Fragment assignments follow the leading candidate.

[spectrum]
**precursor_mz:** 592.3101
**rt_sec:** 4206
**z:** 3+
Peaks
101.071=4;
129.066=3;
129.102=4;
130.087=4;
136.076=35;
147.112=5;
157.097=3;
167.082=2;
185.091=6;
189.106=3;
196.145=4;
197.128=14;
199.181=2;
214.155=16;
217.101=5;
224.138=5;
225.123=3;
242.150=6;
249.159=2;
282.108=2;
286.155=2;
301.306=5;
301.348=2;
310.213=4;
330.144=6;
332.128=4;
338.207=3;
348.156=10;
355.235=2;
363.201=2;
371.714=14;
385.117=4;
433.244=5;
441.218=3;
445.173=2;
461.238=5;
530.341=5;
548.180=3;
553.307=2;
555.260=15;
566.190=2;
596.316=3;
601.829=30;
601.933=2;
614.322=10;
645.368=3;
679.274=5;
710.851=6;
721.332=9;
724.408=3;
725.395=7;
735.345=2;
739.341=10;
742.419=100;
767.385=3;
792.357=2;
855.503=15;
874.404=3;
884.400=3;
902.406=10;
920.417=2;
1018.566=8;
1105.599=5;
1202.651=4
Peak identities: 101.071 = a1, 129.102 = y1-H2O, 130.087 = y1-NH3, 136.076 = imm Y, 147.112 = y1, 157.097 = internal PS-CO, 167.082 = internal PS-H2O, 185.091 = internal PS, 189.106 = internal IC-CO, 214.155 = a2, 217.101 = internal IC, 224.138 = b2-H2O, 225.123 = b2-NH3, 242.150 = b2, 330.144 = internal PSY-H2O, 332.128 = internal ICD, 338.207 = b3-NH3, 348.156 = internal PSY, 355.235 = b3, 363.201 = y6-NH3++, 371.714 = y6++, 441.218 = b4-NH3, 461.238 = internal PSYI, 530.341 = y4, 553.307 = y9++, 555.260 = b5-H2O, 596.316 = internal PDRVQ, 601.829 = y10++, 645.368 = y5, 710.851 = y12++, 724.408 = y6-H2O, 725.395 = y6-NH3, 739.341 = b7-H2O, 742.419 = y6, 767.385 = y13++, 855.503 = y7, 902.406 = b8-H2O, 920.417 = b8, 1018.566 = y8, 1105.599 = y9, 1202.651 = y10
Sequence: QLICDPSYIPDRVQK
Estimated confidence: high, 99%
Could also be: none found
Mods: none
Elemental formula: C78H127N21O24S
Monoisotopic mass: 1773.9084 Da
Intensity explained: 81%
Bond coverage: 10 of 14
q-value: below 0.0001
Source protein: Rab GDP dissociation inhibitor alpha (Gdi1, P50396)
Order not shown by the fragments: Q1-L2, C4-D5, R12-Q14

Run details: This sample is of Mus musculus origin. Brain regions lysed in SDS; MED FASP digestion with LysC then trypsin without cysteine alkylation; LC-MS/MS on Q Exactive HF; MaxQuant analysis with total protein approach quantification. Experimental condition: strain: C57BL/10J; extract: SDS lysate, MED FASP LysC and trypsin digest. Digestion of the proteins employed trypsin. Fragmentation by HCD; spectra measured on Q Exactive HF.